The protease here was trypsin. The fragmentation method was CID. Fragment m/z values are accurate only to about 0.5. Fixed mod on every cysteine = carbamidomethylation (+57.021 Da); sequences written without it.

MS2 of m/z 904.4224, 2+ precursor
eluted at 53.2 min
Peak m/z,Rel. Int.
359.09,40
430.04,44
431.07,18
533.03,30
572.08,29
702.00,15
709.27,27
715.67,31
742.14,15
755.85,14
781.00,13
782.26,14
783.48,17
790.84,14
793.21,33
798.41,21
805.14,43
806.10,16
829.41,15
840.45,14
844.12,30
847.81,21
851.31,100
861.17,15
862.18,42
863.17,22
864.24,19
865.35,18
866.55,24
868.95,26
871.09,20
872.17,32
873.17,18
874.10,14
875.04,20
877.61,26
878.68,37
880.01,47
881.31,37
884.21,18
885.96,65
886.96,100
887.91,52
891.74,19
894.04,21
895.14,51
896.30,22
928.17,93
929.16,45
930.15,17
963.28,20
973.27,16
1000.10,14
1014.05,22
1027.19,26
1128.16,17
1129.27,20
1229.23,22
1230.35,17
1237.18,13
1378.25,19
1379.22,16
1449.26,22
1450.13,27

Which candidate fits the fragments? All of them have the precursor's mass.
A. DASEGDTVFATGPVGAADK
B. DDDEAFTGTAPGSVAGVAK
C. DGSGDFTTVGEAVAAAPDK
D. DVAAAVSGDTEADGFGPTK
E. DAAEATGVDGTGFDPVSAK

DGSGDFTTVGEAVAAAPDK, choice C.

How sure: 99%
Peaks accounted for: y3 = 359.09, y4 = 430.04, y6 = 572.08, y8 = 742.14, y9 = 871.09, y10 = 928.17, y11 = 1027.19, y12 = 1128.16, y13 = 1229.23, b8 = 781.00, b9 = 880.01, b15 = 1378.25, b16 = 1449.26, b9-H2O = 862.18, p-H2O++ = 895.14, y4 isotope = 431.07, b9-H2O isotope = 863.17, y10 isotope = 929.16, y13 isotope = 1230.35, b15 isotope = 1379.22